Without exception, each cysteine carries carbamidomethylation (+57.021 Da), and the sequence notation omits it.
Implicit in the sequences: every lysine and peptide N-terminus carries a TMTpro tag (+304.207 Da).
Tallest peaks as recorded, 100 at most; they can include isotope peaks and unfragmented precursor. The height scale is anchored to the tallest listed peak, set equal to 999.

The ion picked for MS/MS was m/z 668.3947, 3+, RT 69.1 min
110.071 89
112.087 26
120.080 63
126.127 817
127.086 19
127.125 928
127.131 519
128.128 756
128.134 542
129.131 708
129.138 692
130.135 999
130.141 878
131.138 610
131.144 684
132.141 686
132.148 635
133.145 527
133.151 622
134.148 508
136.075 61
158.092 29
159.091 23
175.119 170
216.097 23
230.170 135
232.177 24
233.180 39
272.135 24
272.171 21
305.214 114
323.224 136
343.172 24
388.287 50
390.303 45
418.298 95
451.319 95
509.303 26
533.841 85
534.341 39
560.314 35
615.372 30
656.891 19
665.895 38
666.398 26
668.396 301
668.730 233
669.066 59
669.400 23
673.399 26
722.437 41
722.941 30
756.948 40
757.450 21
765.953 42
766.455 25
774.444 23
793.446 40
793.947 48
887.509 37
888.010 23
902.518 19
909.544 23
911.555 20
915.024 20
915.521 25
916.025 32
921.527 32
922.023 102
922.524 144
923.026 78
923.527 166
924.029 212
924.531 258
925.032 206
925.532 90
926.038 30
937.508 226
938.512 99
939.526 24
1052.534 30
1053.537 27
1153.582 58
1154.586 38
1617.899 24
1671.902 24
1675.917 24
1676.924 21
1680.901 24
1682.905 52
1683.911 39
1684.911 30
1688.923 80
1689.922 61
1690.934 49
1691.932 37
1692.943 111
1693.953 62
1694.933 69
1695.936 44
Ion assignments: y1 (175.12), y5 (560.31), y6 (673.40), y7 (774.44), y8 (937.51), y9 (1052.53), y10 (1153.58), y11^2+ (793.45), b1 (418.30), b4^2+ (533.84), b5^2+ (615.37), b6^2+ (665.90), b7^2+ (722.44), b8^2+ (765.95), y1-NH3 (158.09), y2-NH3 (272.14), y3-NH3 (343.17), b6-H2O^2+ (656.89), b8-H2O^2+ (756.95), a1 (390.30), precursor^3+ (668.40), immonium R-NH3 (112.09), immonium Y (136.08), tag ion (305.21), reporter ion (126.13), reporter ion (127.13), reporter ion (127.13), reporter ion (128.13), reporter ion (128.13), reporter ion (129.13), reporter ion (129.14), reporter ion (130.14), reporter ion (130.14), reporter ion (131.14), reporter ion (131.14), reporter ion (132.14), reporter ion (132.15), reporter ion (133.15), reporter ion (133.15), reporter ion (134.15), b4^2+ iso1 (534.34), b6^2+ iso1 (666.40), precursor^3+ iso1 (668.73), precursor^3+ iso2 (669.07), precursor^3+ iso3 (669.40), b7^2+ iso1 (722.94), b8-H2O^2+ iso1 (757.45), b8^2+ iso1 (766.46), y11^2+ iso1 (793.95), y8 iso1 (938.51), y9 iso1 (1053.54), y10 iso1 (1154.59)
Match: IKTDYTLSIANR - 99%
Formula: C77[13C]14H153N19[15N]4O26; Calculated mass: 2002.1708 Da; Explained intensity: 82%; Bonds covered: 9 of 11; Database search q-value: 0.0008; Measured neutral mass: 2002.162 Da

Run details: The analysed material came from Homo sapiens. The proteins were cleaved with trypsin. Mass spectrometer Orbitrap Exploris 480, fragmentation HCD.